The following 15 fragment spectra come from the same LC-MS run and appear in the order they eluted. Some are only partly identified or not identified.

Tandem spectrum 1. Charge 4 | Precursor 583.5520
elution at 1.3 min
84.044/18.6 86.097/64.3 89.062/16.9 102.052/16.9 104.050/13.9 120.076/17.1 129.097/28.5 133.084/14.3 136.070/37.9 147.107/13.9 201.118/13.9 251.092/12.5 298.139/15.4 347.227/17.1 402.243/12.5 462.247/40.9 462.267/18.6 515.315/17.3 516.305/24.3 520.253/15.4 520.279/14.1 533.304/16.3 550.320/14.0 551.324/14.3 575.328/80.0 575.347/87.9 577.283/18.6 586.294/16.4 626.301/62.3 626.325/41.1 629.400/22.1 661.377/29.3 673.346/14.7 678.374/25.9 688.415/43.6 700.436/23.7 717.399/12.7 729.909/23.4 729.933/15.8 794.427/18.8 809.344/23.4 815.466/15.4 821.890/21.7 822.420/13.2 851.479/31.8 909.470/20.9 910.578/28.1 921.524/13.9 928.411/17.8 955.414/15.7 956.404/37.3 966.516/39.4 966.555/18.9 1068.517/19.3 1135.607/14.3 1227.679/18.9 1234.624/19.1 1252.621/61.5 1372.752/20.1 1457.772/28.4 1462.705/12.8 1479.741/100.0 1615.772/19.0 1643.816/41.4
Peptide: VSLHFTHSINDIDYLLDSLK picked at isotope +1 (confidence 85%)
Elemental formula: C106H164N26O33; Calculated monoisotopic mass: 2329.1954 Da; Bonds covered: 10 of 19
Fragment assignments: imm. L/I 86.097; y1+ 147.107; y3+ 347.227; y4+ 462.247; y5+ 575.347; b11++ 626.301; y6+ 688.415; a7+ 794.427; b14++ 821.890; b7+ 822.420; y7+ 851.479; b8+ 909.470; y8+ 966.516; b11-NH3+ 1234.624; b13-NH3+ 1462.705; b13+ 1479.741

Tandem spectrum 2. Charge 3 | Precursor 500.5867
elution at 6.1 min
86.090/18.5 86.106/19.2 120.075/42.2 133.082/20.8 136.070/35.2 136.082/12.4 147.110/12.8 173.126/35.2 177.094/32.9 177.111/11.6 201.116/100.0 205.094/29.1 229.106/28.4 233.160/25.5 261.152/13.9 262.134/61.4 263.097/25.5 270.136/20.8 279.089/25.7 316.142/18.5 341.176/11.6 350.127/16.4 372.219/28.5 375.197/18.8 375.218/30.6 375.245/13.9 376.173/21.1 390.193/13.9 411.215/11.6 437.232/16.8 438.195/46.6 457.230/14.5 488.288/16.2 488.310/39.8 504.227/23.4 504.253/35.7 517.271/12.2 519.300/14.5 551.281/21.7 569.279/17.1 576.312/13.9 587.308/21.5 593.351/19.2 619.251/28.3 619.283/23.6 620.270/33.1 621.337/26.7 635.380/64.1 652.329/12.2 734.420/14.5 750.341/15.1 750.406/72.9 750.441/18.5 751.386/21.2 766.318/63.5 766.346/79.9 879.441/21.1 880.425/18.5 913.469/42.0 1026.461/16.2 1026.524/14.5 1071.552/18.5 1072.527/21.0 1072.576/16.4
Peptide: GFLGVFLFDNNEK (confidence 90%)
Elemental formula: C71H102N16O20; Calculated monoisotopic mass: 1498.7456 Da; Bonds covered: 9 of 12
Fragment assignments: y1+ 147.110; b2+ 205.094; b4+ 375.197; y3+ 390.193; y4+ 504.253; y5+ 619.283; b6+ 621.337; b7+ 734.420; y6+ 766.346; y7+ 879.441; y8+ 1026.461
Likely interfering peptide: DLSLSAYDFLIDK, charge 3, m/z 500.59; its peaks: y2+ 262.134; y3+ 375.218; y4+ 488.310; b6+ 587.308; y5+ 635.380; y6+ 750.406; y7+ 913.469

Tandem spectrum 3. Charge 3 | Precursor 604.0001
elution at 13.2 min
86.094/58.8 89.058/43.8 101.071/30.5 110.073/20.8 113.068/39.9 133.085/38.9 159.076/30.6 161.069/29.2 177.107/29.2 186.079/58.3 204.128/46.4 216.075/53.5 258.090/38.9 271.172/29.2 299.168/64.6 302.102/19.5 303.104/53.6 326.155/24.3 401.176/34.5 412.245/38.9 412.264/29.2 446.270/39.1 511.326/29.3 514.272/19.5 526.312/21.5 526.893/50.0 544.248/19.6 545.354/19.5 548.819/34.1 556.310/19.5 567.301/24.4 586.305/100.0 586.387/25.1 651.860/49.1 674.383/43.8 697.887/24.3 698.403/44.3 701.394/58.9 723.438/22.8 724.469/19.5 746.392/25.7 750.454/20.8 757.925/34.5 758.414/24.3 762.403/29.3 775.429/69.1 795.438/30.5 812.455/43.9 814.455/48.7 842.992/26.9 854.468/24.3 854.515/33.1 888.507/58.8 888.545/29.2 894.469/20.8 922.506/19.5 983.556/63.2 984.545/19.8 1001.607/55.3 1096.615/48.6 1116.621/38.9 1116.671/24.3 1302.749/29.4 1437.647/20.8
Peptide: [+57.0215]-MNIGQILEMHLGLVGK (confidence 70%)
Fragment assignments: imm. L/I 86.094; imm. Q 101.071; imm. H 110.073; a1+ 161.069; y2+ 204.128; internal IGQ 299.168; b2+ 303.104; internal IGQI 412.245; y10++ 548.819; y6+ 586.387; y13++ 697.887; y7+ 723.438; b14-NH3++ 795.438; y8+ 854.515; y9+ 983.556; y9+ M+1 984.545; y10+ 1096.615

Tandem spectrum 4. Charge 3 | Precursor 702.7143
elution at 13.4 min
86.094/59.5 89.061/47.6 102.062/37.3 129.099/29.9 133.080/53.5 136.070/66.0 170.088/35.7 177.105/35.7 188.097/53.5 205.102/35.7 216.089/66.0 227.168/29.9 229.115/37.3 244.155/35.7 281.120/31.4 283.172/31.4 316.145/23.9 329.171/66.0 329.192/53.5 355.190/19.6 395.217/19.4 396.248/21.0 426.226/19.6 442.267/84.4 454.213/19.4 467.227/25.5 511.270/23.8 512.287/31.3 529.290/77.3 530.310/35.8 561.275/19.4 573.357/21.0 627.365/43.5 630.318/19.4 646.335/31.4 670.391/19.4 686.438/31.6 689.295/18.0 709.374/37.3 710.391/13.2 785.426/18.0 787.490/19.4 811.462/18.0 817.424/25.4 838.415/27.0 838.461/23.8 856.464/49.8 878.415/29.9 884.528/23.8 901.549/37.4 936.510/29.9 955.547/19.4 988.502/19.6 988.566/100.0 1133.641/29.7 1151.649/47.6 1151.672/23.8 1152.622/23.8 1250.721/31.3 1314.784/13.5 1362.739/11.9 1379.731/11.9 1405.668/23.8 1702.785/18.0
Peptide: [+57.0215]-SAILSPTEVYSNTLLELAK (confidence 70%)
Fragment assignments: imm. L/I 86.094; a2+ 188.097; b3+ 329.192; b4+ 442.267; b5-H2O+ 511.270; b5+ 529.290; y5+ 573.357; y6+ 686.438; b7-H2O+ 709.374; y7+ 787.490; b8-H2O+ 838.415; b8+ 856.464; y8-NH3+ 884.528; y8+ 901.549; b9+ 955.547; y9+ 988.566; y10-H2O+ 1133.641; y10+ 1151.649; y11+ 1250.721; y12-NH3+ 1362.739; y12+ 1379.731

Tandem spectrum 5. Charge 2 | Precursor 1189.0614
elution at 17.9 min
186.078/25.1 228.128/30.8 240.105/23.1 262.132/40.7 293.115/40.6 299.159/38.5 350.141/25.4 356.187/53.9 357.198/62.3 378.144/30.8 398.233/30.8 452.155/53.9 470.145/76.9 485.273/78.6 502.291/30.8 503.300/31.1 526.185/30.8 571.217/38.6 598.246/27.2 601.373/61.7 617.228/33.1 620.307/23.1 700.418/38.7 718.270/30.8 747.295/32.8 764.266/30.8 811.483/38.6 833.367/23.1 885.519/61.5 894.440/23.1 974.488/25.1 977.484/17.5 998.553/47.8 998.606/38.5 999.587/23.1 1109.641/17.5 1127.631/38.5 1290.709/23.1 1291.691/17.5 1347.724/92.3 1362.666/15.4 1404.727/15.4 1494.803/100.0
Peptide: EEDGGFM[+15.9949]TFGYELGQVVQQVK (confidence 90%)
Elemental formula: C105H157N25O36S; Calculated monoisotopic mass: 2376.0944 Da; Bonds covered: 9 of 20
Fragment assignments: internal YE 293.115; internal GYE 350.141; b5-H2O+ 470.145; y4-NH3+ 485.273; y4+ 502.291; y5+ 601.373; b6-H2O+ 617.228; y6+ 700.418; b7-CH4SO+ 718.270; b7-H2O+ 764.266; y7-NH3+ 811.483; y8+ 885.519; y9+ 998.606; y10-H2O+ 1109.641; y10+ 1127.631; y11+ 1290.709; y12+ 1347.724; y13+ 1494.803

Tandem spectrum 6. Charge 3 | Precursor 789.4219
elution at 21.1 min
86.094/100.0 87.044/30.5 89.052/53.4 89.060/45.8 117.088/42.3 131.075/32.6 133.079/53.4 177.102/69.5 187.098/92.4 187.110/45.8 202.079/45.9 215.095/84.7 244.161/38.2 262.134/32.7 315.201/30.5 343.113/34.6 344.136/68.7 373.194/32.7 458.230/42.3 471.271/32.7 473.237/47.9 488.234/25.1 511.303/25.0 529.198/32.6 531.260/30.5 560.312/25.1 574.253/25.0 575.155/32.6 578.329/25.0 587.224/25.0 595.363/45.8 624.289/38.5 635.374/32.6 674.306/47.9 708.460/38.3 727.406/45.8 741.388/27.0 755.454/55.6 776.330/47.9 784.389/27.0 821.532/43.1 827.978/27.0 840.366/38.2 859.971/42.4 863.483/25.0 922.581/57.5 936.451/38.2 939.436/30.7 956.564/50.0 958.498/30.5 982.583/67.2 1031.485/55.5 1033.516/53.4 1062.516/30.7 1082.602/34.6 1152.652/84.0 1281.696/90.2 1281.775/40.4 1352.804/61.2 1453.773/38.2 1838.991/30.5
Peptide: DVEIAAINSTAETETLLH[+57.0215]LIR (confidence 70%)
Fragment assignments: imm. L/I 86.094; a2+ 187.110; b2+ 215.095; b3+ 344.136; y4-NH3+ 578.329; y4+ 595.363; y5+ 708.460; y12++ 727.406; y6+ 821.532; y7+ 922.581; b19-NH3++ 1031.485; y9+ 1152.652; y10+ 1281.696; y11+ 1352.804; y12+ 1453.773; y16+ 1838.991

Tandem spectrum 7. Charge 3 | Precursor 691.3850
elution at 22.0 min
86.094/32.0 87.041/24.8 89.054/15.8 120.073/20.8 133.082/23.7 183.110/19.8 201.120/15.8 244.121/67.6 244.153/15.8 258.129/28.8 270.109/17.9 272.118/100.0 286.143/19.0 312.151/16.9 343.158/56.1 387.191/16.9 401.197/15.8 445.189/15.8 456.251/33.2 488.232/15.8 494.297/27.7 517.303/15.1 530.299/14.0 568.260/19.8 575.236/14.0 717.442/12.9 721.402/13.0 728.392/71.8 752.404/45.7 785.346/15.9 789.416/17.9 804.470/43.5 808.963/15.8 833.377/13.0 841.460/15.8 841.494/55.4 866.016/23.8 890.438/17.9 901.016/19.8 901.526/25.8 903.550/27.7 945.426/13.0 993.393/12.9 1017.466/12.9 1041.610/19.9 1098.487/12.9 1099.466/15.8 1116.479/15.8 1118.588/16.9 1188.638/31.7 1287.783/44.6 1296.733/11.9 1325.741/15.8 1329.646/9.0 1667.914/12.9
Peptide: [+57.0215]-DVAILSEVDGIVSFGKPIR (confidence 40%) / D[+57.0215]VAILSEVDGIVSFGKPIR (confidence 30%)
Positional isomers that this scan does not fully resolve.
Fragment assignments for the leading candidate: imm. L/I 86.094; a2+ 244.121; b2+ 272.118; internal DGI 286.143; b3+ 343.158; b4+ 456.251; y6+ 717.442; y14++ 752.404; y7+ 804.470; y15++ 808.963; y17++ 901.016; y17++ M+1 901.526; y8+ 903.550; y11+ 1188.638; y12+ 1287.783

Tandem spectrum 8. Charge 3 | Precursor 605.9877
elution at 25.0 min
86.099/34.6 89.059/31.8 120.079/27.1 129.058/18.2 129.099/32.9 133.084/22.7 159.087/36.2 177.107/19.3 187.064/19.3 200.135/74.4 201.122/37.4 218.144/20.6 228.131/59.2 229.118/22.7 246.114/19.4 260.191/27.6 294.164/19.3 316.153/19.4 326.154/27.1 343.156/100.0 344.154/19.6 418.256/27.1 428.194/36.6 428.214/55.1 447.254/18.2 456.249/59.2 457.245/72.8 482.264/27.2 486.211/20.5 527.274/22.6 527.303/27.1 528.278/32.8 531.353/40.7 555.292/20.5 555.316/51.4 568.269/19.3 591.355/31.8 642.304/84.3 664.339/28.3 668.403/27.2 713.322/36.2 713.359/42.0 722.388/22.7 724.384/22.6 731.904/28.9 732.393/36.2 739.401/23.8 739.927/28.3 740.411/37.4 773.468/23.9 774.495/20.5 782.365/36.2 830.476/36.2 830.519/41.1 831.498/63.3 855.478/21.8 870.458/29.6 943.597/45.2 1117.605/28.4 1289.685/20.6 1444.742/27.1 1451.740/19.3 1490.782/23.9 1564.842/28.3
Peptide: [+57.0215]-AVEAVDAC[+57.0215]LGEILSLAK (confidence 70%)
Fragment assignments: imm. L/I 86.099; y1-H2O+ 129.099; a2+ 200.135; y2-NH3+ 201.122; y2+ 218.144; b2+ 228.131; y4+ 418.256; b4+ 428.214; b5+ 527.274; y5+ 531.353; b6+ 642.304; b7+ 713.359; y7+ 773.468; y8+ 830.519; y9+ 943.597; y12+ 1289.685

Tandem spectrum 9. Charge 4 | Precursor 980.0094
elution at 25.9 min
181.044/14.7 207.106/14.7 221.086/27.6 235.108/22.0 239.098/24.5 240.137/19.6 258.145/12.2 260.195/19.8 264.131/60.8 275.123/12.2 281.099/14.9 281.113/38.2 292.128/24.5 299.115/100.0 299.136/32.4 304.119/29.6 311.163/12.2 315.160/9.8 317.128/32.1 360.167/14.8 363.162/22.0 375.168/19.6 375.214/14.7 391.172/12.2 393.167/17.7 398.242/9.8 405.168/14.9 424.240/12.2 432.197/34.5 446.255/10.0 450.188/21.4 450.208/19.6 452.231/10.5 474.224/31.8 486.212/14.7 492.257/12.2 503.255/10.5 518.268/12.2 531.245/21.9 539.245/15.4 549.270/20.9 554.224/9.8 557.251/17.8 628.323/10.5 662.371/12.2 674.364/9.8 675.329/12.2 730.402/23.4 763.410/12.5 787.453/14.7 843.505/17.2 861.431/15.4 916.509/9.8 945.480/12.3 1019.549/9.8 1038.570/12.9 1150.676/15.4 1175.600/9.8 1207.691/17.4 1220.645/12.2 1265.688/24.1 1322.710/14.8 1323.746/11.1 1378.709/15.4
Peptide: TGVKAYASVTTTSDVAVQSGSLSNLTLN[+0.9840]GIHLGNIADIK (confidence 45%)
Fragment assignments: b3-H2O+ 240.137; b3+ 258.145; y2+ 260.195; y3+ 375.214; y4+ 446.255; b7-NH3+ 674.364; y7+ 730.402; y8+ 843.505; y11+ 1150.676; y36+++ 1220.645; y12+ 1265.688

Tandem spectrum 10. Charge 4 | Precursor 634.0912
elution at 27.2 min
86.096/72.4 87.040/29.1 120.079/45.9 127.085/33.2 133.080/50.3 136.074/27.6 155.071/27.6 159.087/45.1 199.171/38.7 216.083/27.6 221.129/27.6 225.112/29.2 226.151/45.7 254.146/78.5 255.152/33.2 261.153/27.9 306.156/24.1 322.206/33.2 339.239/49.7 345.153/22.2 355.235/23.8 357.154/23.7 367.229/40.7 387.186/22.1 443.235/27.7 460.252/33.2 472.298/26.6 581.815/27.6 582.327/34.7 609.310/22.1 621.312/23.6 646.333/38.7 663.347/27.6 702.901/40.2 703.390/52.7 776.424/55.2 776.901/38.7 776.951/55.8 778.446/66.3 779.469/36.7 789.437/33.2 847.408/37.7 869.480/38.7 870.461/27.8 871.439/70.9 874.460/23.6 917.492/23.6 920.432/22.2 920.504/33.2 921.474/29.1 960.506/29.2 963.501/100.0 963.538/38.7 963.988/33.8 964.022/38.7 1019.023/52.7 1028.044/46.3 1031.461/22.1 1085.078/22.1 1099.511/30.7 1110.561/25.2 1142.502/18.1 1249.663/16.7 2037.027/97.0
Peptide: GPVLLQSTWFLEK[+57.0215]LAAFDRER (confidence 45%) / GPVLLQSTWFLEKLAAFD[+57.0215]RER (confidence 20%)
Positional isomers that this scan does not fully resolve.
Fragment assignments for the leading candidate: imm. L/I 86.096; imm. F 120.079; a2+ 127.085; imm. W 159.087; a3+ 226.151; b3+ 254.146; b3+ M+1 255.152; internal FL 261.153; a4+ 339.239; internal LLQ 355.235; b4+ 367.229; y3-NH3+ 443.235; y3+ 460.252; y9++ 581.815; y9++ M+1 582.327; y10++ 646.333; y11++ 702.901; y12++ 776.424; b8-H2O+ 778.446; y7-NH3+ 847.408; y13++ 869.480; y8-NH3+ 960.506; y15++ 963.501; y15++ M+1 963.988; y16-NH3++ 1019.023; y16-NH3+ 2037.027

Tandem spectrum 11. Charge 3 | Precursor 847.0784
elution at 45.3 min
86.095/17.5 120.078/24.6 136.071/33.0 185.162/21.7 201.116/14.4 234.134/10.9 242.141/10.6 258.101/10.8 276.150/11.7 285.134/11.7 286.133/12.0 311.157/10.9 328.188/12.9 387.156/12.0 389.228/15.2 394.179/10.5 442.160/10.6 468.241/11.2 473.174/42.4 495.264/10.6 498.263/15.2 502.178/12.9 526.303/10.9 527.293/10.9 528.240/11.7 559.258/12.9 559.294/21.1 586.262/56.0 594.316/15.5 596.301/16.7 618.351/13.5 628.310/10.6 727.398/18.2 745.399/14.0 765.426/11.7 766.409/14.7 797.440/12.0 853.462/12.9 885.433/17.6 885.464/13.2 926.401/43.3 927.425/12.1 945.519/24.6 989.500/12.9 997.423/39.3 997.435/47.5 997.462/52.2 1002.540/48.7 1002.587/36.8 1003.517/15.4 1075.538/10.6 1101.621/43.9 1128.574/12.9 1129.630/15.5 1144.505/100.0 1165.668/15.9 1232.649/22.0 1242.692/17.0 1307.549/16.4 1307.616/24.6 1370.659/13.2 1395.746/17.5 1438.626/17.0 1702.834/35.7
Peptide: YDH[+57.0215]IPENAFYMVGSIQEVLEK (confidence 35%) / [+57.0215]-YDHIPENAFYMVGSIQEVLEK (confidence 30%) / YD[+57.0215]HIPENAFYMVGSIQEVLEK (confidence 10%)
Positional isomers that this scan does not fully resolve.
Fragment assignments for the leading candidate: imm. L/I 86.095; imm. F 120.078; a1+ 136.071; y2+ 276.150; y3+ 389.228; internal YMV 394.179; b3+ 473.174; b4+ 586.262; y6-H2O+ 727.398; y6+ 745.399; b7+ 926.401; y8+ 945.519; b8+ 997.435; y9+ 1002.540; y10+ 1101.621; b9+ 1144.505; y11+ 1232.649; b10+ 1307.549; y12+ 1395.746; b11+ 1438.626

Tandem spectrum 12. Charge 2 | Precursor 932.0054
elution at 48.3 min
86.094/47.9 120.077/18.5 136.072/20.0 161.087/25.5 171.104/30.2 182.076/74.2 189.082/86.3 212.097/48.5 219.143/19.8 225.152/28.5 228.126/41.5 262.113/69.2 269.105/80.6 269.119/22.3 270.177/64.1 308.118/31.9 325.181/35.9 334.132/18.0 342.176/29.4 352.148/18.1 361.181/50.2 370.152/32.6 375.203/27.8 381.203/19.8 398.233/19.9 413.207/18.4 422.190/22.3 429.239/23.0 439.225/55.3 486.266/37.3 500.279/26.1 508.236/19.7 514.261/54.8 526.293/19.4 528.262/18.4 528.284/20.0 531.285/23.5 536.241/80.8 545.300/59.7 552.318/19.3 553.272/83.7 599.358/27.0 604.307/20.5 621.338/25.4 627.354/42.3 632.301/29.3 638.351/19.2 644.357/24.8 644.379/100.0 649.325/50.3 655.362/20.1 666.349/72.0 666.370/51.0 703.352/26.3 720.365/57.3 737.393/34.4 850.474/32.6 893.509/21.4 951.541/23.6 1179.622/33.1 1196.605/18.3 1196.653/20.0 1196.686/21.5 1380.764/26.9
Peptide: VAVFNLPNLNNLAITSY (confidence 99%)
Elemental formula: C86H135N21O25; Calculated monoisotopic mass: 1861.9938 Da; Bonds covered: 8 of 16; Protein match: CagA (cagA, Q6VRJ6); Position in protein: 539-555
Fragment assignments: imm. L/I 86.094; imm. F 120.077; y1+ 182.076; y2+ 269.119; b3+ 270.177; internal NLP 325.181; internal NLN 342.176; y3-H2O+ 352.148; internal VFN 361.181; y3+ 370.152; internal FNL 375.203; internal NNLA 413.207; internal NLPN 439.225; b5-NH3+ 514.261; b5+ 531.285; internal PNLNN 553.272; b6-NH3+ 627.354; b6+ 644.379; y6-H2O+ 649.325; internal PNLNNL 666.349; b9-NH3+ 951.541; b11-NH3+ 1179.622; b11+ 1196.653; b13+ 1380.764

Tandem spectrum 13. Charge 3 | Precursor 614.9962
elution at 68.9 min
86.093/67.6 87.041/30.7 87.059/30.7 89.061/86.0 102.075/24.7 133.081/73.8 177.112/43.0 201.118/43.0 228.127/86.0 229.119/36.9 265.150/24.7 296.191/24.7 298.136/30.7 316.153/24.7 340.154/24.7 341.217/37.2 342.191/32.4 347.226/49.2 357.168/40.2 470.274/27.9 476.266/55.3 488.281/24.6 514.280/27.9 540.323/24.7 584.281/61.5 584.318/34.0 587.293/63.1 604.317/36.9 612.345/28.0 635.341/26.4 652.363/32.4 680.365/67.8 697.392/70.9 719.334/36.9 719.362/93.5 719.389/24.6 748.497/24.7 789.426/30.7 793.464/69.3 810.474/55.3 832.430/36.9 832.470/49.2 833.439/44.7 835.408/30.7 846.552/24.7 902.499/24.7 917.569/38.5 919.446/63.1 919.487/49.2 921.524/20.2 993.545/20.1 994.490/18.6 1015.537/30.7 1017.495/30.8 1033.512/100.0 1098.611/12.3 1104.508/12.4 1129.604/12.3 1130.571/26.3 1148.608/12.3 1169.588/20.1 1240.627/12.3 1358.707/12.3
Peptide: NLINEKLNNLENNATK picked at isotope +1 (confidence 80%)
Fragment assignments: b2+ 228.127; y5-H2O++ 265.150; b3+ 341.217; b8++ 470.274; b5+ 584.318; y7+ 789.426; b8-H2O+ 921.524; y9+ 1017.495; y10+ 1130.571; b10-H2O+ 1148.608; y11-H2O+ 1240.627

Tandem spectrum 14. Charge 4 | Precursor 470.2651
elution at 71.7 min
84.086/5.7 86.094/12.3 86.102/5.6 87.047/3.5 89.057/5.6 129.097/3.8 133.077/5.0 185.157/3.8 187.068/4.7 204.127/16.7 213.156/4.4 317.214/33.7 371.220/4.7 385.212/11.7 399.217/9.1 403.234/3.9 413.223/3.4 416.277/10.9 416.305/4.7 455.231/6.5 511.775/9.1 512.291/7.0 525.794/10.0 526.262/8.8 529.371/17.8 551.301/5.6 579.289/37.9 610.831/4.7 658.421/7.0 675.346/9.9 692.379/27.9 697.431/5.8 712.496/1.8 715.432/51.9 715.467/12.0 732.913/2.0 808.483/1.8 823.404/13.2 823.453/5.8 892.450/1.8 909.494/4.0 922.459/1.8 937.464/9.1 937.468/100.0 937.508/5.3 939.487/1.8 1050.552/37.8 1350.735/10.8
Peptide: RLDH[+57.0215]LMNLIGELVLGK (confidence 50%) / [+57.0215]-RLDHLMNLIGELVLGK (confidence 25%)
Positional isomers that this scan does not fully resolve.
Fragment assignments for the leading candidate: imm. L/I 86.094; internal GE 187.068; y2+ 204.127; internal LV 213.156; y3+ 317.214; b3+ 385.212; internal GELV 399.217; y4+ 416.277; b8++ 525.794; y5+ 529.371; a4+ 551.301; b4+ 579.289; b10++ 610.831; y6+ 658.421; b11++ 675.346; b5+ 692.379; y7-H2O+ 697.431; y7+ 715.432; b6+ 823.404; b7+ 937.468; b8+ 1050.552

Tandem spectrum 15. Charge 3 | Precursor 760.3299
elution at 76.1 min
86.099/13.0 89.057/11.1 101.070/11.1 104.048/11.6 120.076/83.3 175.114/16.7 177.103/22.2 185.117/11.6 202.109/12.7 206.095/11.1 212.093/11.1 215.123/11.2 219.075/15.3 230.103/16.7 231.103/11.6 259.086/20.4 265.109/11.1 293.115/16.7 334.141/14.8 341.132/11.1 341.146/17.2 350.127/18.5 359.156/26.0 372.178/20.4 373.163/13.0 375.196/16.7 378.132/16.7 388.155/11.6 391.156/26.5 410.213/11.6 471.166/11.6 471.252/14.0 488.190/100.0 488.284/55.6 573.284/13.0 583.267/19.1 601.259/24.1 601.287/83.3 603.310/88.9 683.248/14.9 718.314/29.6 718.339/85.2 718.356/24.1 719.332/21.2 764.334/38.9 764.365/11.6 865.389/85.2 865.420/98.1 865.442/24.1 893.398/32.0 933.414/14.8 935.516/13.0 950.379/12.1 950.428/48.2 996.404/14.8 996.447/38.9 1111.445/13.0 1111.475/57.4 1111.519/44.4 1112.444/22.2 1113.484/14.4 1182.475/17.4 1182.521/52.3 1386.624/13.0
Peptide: [+57.0215]-ATEEIYEGFADMFDDLAER (confidence 70%)
Fragment assignments: imm. L/I 86.099; a1+ 101.070; y1+ 175.114; internal TE 231.103; internal YE 293.115; internal EGF 334.141; b3-H2O+ 341.146; b3+ 359.156; internal EEI 372.178; y3+ 375.196; internal FDD 378.132; internal GFAD 391.156; y4-NH3+ 471.252; b4+ 488.190; y4+ 488.284; a5+ 573.284; b5-H2O+ 583.267; b5+ 601.287; y5+ 603.310; y6+ 718.339; y6+ M+1 719.332; b6+ 764.334; a7+ 865.389; y7+ 865.420; b7+ 893.398; b8+ 950.428; y8+ 996.447; y9+ 1111.475; y10+ 1182.521; y12+ 1386.624

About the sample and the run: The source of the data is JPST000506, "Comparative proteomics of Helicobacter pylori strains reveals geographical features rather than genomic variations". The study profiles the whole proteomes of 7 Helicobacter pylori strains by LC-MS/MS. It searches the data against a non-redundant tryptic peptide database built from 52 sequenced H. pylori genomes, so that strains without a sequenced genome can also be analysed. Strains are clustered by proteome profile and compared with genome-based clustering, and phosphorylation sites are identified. Sample conditions: organism: Helicobacter pylori. Digestion: trypsin.